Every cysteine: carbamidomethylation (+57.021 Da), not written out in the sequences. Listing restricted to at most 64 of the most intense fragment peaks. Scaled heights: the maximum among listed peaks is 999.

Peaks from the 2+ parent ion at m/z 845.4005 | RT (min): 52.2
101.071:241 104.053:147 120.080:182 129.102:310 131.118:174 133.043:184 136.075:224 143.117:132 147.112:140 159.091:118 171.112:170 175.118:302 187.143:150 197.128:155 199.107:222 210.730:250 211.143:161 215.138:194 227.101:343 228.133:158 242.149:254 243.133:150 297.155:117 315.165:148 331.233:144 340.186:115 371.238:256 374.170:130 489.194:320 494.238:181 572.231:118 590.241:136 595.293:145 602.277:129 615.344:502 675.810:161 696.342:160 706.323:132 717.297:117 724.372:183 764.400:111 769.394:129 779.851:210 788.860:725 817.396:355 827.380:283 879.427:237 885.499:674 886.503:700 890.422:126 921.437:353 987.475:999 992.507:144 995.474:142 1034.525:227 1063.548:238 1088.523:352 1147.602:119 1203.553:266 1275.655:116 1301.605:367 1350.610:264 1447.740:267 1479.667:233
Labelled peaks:
120.08,imm. F
159.09,imm. W
175.12,y1
211.14,b2
340.19,b3
374.17,int(PEF)
489.19,int(PEFD)
494.24,y8++
590.24,int(PEFDT)
595.29,y4
602.28,b5
675.81,y11++
696.34,y5
779.85,y13-H2O++
788.86,y13++
890.42,y7
987.48,y8
1088.52,y9
1203.55,y10
1350.61,y11
1479.67,y12
First choice: IPEFDTPGHTFSWR
ID confidence: near certain, 99%
Modifications: none
Calculated monoisotopic mass: 1688.7947 Da
Precursor mass error: -4.9 ppm
Share of listed intensity explained: 36%
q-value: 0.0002
Protein: Beta-hexosaminidase (LOC116287940, A0A6P8HD84)
Observed mass: 1688.786 Da
Order not shown by the fragments: G8-H9, F11-W13

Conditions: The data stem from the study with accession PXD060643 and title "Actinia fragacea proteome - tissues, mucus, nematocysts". This sample is of Actinia fragacea origin. The digesting enzyme was trypsin. The instrument was Q Exactive HF.